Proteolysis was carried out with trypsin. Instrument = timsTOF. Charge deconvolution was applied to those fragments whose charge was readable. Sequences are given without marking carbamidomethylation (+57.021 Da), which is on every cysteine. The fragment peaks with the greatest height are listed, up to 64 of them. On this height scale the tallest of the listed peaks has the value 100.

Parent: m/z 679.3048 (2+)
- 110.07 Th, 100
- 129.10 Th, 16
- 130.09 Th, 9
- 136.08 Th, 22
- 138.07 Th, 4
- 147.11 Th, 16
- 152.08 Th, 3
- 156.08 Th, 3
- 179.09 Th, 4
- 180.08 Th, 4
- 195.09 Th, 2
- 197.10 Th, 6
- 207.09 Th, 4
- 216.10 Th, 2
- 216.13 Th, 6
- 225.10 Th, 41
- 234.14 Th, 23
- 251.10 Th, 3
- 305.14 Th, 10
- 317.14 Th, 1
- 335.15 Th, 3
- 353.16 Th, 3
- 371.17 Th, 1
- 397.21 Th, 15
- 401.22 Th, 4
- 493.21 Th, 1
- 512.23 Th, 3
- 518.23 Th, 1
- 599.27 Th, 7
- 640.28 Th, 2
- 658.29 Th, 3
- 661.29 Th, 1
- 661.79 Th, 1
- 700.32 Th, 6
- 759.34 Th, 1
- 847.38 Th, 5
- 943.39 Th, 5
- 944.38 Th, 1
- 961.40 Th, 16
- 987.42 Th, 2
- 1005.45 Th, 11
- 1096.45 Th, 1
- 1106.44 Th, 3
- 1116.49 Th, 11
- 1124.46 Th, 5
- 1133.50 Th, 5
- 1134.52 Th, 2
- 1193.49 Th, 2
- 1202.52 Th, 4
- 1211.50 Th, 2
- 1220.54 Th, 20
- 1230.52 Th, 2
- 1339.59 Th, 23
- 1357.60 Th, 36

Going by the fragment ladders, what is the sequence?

The precursor appears at m/z 679.3048 with charge 2+; its neutral mass is 1356.595 Da.

y series (read from the C-terminus; start 19.018, water plus a proton):
y1 147.11: +128.09 = K
y2 234.14: +87.03 = S
y3 397.21: +163.07 = Y
y4 512.23: +115.02 = D
y5 599.27: +87.04 = S
y6 700.32: +101.05 = T
y7 847.38: +147.06 = F
y9 1005.45: +158.07 = a gap that could be A + S, or G + T
y10 1133.50: +128.05 = Q
y11 1220.54: +87.04 = S
The last y ion falls 137.06 short of MH+, which corresponds to H

b ladder, starting at 1.007 for a proton, read from the N-terminus:
b2 225.10: +224.09 = a gap that could be H + S
b3 353.16: +128.06 = Q
b 658.29: +305.13 = a gap (residues unknown)
b 759.34: +101.05 = T
b 961.40: +202.06 = a gap that could be A + M, or D + S
b 1124.46: +163.06 = Y
b 1211.50: +87.04 = S
The whole peptide (MH+ - H2O) lies 128.09 above the last b ion, matching K

Putting the steps together: HSQ[158.07 Da]FTSDYSK. This is not a full sequence.

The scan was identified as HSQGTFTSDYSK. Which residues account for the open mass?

- GT: calculated 158.069, observed 158.07
The whole peptide comes to 1356.595 Da, against 1356.595 measured.

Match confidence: confident
Peak annotations: 110.07 is H immonium | 129.10 is y1-18 | 130.09 is y1-17 | 136.08 is Y immonium | 147.11 is y1 | 197.10 is a2 | 207.09 is b2-18 | 216.10 is internal-SQ | 216.13 is y2-18 | 225.10 is b2 | 234.14 is y2 | 251.10 is internal-YS | 335.15 is b3-18 | 353.16 is b3 | 371.17 is b7-18^2 | 397.21 is y3 | 493.21 is b5-18 | 512.23 is y4 | 599.27 is y5 | 640.28 is b6-18 | 658.29 is b6 | 700.32 is y6 | 759.34 is b7 | 847.38 is y7 | 943.39 is b9-18 | 944.38 is b9-17 | 961.40 is b9 | 1005.45 is y9 | 1106.44 is b10-18 | 1116.49 is y10-17 | 1124.46 is b10 | 1133.50 is y10 | 1193.49 is b11-18 | 1202.52 is y11-18 | 1211.50 is b11 | 1220.54 is y11 | 1357.60 is parent